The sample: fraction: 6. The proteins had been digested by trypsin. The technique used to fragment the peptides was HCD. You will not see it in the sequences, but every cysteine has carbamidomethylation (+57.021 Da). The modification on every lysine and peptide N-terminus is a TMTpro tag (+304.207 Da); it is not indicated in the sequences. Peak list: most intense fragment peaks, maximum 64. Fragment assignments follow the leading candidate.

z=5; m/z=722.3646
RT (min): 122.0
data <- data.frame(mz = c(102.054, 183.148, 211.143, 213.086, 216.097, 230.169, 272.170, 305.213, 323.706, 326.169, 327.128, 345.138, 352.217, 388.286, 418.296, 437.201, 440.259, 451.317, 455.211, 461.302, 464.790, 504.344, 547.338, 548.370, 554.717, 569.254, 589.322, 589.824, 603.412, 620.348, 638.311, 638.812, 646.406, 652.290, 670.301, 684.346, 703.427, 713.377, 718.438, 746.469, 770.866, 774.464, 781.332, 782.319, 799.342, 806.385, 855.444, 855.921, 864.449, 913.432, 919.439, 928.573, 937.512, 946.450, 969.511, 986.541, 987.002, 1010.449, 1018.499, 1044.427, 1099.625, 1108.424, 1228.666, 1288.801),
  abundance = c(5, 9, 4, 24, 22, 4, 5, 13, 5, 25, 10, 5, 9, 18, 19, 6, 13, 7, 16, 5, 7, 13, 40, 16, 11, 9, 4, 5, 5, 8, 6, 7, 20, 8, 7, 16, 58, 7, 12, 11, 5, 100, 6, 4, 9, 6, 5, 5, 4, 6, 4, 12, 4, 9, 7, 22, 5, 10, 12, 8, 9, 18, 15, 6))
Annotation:
272.17: y2 +PR
440.26: y4 +PA
684.35: y6 +PM(+15.99)
1108.42: y9 +PCS(+79.97)
554.72: y9++
770.87: y10++ +K
806.39: y11++ +A
855.92: y12++ +V
913.43: y13++ +D
1018.50: y15++ +PI
418.30: b1 +I
547.34: b2 +E
646.41: b3 +V
703.43: b4 +G
774.46: b5 +A
986.54: b7 +PD
1099.63: b8 +L
1228.67: b9 +E
620.35: y6-CH4SO
1010.45: y9-H3PO4
1044.43: y9-CH4SO
864.45: y13-H3PO4++
969.51: y15-H3PO4++
746.47: a5
183.15: internal PI-CO
211.14: internal PI
213.09: internal PD
216.10: internal NT
326.17: internal PDL
327.13: internal ENT-H2O
345.14: internal ENT
455.21: internal PDLE
504.34: internal AK
569.25: internal PDLEN
603.41: internal VAK
670.30: internal PDLENT
718.44: internal DVAK
928.57: internal PIDVAK
102.05: imm E
305.21: intact tag
Peptide matches: {"IEVGAPDLENTEPIDVAKPCS(+79.97)PM(+15.99)PAPR": "very strong, 99%"}
Modifications: phosphorylation on S21 and oxidation on M23 | Formula: C141[13C]14H254N35[15N]4O52PS2 | Monoisotopic mass: 3606.7960 Da | Explained intensity: 79% | Bonds covered: 17 of 26